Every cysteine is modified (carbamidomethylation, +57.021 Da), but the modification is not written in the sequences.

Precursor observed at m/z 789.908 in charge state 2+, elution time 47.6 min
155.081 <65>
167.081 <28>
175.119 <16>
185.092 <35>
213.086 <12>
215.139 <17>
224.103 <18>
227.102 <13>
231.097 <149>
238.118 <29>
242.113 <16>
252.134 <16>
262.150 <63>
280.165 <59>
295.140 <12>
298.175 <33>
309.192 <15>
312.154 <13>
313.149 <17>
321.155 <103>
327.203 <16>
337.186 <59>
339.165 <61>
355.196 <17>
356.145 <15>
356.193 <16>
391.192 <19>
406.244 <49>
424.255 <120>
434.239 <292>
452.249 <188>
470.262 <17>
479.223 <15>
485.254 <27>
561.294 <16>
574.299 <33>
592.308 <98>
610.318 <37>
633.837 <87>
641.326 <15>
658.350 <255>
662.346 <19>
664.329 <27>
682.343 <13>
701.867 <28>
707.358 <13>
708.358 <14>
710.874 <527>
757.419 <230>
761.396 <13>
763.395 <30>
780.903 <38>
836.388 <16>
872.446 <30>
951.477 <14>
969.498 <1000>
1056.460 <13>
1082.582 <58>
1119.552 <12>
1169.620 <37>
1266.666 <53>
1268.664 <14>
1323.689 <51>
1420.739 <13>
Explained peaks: {"155.081": "internal PG", "167.081": "internal PS-H2O", "175.119": "y1+", "185.092": "internal PS", "213.086": "internal PD", "224.103": "internal GPS-H2O", "238.118": "b3-H2O+", "242.113": "internal GPS", "252.134": "internal PGP", "262.150": "y2+", "280.165": "internal PSL-H2O", "295.140": "b4-H2O+", "298.175": "internal PSL", "312.154": "internal PDV", "313.149": "b4+", "339.165": "internal PGPS", "355.196": "internal GPSL", "391.192": "y3+", "452.249": "internal PGPSL", "479.223": "b6-H2O+", "485.254": "y9++", "561.294": "y5+", "592.308": "b7-H2O+", "610.318": "b7+", "633.837": "y12++", "641.326": "y6-NH3+", "658.350": "y6+", "662.346": "y13++", "701.867": "y14-H2O++", "710.874": "y14++", "757.419": "y7+", "761.396": "y15++", "780.903": "precursor-H2O++", "872.446": "y8+", "969.498": "y9+", "1082.582": "y10+", "1169.620": "y11+", "1266.666": "y12+", "1323.689": "y13+", "1420.739": "y14+"}
Best candidate: GTPGPSLPDVPGIESR
ID confidence: 99%
Modified residues: none | Elemental formula: C68H111N19O24 | Calculated monoisotopic mass: 1577.8049 Da | Explained intensity: 76% | Protein: Reticulon-1 (RTN1, Q16799) | Taxon: Homo sapiens | Observed mass: 1577.801 Da | Order not fixed by the main ion series: G12-I13

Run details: Material from Homo sapiens was analysed. Fragmentation method: HCD.